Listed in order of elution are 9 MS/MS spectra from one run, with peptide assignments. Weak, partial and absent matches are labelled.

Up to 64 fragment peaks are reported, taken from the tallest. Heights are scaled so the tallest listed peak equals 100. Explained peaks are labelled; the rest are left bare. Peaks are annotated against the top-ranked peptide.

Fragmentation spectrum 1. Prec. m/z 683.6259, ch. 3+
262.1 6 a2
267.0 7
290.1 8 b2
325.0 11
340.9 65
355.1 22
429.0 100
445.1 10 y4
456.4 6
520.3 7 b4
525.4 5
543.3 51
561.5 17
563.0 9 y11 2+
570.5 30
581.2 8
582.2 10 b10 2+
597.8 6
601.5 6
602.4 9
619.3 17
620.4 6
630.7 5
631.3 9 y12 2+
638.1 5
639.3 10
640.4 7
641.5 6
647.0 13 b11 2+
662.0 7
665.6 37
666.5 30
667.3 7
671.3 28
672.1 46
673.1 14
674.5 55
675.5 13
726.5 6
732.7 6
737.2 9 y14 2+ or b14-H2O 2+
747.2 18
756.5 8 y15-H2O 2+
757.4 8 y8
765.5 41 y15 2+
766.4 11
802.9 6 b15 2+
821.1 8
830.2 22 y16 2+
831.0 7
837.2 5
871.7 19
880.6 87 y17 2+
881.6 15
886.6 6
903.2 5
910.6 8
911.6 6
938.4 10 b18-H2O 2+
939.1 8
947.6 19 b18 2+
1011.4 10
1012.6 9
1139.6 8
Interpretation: C[Carbamidomethyl]ETEGNPHTHEAGALSMAH
Confidence: near certain, 99%

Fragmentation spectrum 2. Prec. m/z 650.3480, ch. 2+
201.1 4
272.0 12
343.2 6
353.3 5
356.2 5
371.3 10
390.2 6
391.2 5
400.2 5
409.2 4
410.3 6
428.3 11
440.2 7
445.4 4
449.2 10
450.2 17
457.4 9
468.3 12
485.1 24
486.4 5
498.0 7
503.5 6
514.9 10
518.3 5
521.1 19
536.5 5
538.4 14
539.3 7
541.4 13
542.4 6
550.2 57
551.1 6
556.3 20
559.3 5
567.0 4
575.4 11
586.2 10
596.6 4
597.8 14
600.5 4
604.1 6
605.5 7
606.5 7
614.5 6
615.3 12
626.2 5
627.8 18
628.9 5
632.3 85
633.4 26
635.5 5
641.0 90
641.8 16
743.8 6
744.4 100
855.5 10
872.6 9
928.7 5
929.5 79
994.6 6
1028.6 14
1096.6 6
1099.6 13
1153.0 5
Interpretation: unassigned

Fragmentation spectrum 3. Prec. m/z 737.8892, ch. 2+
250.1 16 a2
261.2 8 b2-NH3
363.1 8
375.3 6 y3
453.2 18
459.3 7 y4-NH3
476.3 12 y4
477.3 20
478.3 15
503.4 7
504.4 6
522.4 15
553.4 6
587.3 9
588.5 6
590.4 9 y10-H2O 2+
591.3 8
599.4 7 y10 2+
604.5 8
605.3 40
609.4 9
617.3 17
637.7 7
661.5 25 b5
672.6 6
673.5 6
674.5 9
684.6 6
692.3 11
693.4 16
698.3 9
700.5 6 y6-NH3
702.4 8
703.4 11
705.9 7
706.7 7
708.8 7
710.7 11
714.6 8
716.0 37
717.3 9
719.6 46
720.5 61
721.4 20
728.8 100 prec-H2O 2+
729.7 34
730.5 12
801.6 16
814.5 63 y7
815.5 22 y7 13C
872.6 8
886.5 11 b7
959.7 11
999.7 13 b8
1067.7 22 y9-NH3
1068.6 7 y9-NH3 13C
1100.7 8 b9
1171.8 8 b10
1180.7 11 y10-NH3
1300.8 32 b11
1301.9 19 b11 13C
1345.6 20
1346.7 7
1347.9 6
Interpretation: [Carbamidomethyl]-GYLNRPQLTAER
Confidence: likely, 65%
Could also be: something else, long shot, 35%

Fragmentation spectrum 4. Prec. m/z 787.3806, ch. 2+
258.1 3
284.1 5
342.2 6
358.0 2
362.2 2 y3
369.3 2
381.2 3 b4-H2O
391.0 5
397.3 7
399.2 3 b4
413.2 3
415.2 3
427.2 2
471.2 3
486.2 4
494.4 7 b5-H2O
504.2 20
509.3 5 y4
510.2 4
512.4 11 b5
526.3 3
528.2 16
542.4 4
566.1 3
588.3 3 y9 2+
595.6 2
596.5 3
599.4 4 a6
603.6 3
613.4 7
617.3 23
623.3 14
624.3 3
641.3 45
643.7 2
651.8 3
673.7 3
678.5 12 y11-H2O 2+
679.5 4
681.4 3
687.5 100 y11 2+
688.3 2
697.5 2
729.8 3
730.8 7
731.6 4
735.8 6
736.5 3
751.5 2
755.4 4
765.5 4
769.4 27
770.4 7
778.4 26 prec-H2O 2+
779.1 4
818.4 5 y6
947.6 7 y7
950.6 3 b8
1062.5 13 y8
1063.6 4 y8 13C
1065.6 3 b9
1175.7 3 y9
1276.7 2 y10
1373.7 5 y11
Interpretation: LSPTIDEH[Carbamidomethyl]DFNTK
Confidence: likely, 70%
Could also be: something else, long shot, 30%

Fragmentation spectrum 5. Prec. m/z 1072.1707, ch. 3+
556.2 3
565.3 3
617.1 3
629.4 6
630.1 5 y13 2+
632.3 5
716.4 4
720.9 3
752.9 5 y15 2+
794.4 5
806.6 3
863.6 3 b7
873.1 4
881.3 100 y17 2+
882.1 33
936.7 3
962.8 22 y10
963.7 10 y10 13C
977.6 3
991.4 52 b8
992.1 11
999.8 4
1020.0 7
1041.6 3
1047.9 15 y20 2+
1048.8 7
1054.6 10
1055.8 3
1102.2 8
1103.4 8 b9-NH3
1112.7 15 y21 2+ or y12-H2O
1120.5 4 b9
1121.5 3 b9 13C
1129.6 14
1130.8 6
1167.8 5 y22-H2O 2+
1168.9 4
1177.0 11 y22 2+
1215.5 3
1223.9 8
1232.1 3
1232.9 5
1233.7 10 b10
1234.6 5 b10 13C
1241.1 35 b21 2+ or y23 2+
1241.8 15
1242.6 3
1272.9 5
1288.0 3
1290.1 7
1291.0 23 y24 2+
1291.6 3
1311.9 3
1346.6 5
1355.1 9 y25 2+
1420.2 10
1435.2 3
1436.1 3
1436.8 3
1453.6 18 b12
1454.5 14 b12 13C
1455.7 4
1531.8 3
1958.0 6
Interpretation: ESC[Carbamidomethyl]EEVEQELGYPC[Carbamidomethyl]FVKPAN[Deamidated]LGSSVGISK
Confidence: long shot, 25%
Could also be: ESC[Carbamidomethyl]EEVEQ[Deamidated]ELGYPC[Carbamidomethyl]FVKPANLGSSVGISK, long shot, 25%; something else, toss-up, 50%
Too few site-determining ions to place the modification firmly.

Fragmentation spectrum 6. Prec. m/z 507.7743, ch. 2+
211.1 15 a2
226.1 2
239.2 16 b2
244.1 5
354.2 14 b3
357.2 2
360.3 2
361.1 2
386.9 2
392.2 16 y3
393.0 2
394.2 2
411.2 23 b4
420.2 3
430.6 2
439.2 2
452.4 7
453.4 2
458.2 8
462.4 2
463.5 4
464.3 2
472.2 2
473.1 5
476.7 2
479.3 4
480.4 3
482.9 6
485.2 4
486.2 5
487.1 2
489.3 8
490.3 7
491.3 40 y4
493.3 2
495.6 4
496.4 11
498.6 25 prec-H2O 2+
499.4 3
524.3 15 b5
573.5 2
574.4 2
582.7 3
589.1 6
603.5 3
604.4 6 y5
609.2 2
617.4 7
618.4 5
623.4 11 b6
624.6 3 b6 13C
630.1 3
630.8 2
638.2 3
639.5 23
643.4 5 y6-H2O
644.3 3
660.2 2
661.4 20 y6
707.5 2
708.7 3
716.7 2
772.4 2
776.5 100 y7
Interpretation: [Delta:H(2)C(2)]-VLDGLVC[Carbamidomethyl]GR
Confidence: very likely, 85%
Could also be: something else, long shot, 15%

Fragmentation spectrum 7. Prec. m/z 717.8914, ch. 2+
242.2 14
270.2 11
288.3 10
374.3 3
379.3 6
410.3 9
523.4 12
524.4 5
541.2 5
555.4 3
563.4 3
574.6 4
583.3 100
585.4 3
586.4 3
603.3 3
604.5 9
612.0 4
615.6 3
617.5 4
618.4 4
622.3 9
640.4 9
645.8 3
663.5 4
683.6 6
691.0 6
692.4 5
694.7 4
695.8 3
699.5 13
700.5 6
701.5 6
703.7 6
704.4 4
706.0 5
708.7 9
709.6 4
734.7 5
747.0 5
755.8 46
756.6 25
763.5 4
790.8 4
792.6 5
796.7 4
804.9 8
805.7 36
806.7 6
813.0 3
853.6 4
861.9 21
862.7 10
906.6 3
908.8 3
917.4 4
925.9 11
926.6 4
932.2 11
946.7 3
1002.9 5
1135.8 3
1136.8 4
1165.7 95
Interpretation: not identified

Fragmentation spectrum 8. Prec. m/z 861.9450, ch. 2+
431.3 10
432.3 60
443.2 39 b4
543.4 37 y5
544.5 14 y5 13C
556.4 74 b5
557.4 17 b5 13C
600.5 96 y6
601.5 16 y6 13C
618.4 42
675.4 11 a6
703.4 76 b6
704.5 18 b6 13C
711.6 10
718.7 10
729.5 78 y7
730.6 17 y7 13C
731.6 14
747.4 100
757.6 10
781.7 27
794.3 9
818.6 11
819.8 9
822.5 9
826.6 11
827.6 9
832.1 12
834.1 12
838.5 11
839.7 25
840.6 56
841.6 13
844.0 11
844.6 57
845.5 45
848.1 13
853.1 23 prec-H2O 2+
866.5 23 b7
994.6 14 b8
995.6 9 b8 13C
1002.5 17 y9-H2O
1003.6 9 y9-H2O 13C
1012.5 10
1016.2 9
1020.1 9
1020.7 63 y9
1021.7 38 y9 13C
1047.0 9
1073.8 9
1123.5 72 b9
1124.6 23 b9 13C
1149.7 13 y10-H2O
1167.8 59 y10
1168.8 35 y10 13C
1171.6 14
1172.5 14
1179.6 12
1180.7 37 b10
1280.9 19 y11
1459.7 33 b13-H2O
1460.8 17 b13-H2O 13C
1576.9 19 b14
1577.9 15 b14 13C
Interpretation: [Delta:H(2)C(2)]-VGMELFYQEGPSIVK
Confidence: very likely, 90%

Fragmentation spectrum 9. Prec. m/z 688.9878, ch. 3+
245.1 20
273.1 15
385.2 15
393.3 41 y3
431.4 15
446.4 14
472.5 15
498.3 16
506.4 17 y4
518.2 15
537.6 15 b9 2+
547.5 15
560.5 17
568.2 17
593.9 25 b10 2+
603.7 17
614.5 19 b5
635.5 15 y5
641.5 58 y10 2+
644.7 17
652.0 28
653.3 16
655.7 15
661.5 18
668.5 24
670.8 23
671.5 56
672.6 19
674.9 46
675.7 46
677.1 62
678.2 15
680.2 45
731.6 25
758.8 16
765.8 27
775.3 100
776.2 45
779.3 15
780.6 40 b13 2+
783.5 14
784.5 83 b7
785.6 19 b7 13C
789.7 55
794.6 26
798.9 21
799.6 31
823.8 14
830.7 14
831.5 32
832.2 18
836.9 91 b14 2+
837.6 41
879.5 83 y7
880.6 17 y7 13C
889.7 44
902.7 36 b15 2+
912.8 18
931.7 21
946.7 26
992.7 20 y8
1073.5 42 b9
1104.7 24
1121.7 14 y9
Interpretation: [Carbamidomethyl]-NSLIEAVC[Carbamidomethyl]ELDEELMDK
Confidence: toss-up, 55%
Could also be: NSLIE[Carbamidomethyl]AVC[Carbamidomethyl]ELDEELMDK, long shot, 5%; something else, toss-up, 40%
Too few site-determining ions to place the modification firmly.

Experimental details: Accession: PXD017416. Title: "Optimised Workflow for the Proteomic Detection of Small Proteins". Source species: Bacillus subtilis subsp. subtilis str. 168. Sample details: strain: 168 trp+; material: cells; extract: trypsin digest; method: LTQ Orbitrap Elite, CID. Enzyme: trypsin. Fragmented by CID. Fragment tolerance: 0.5 m/z.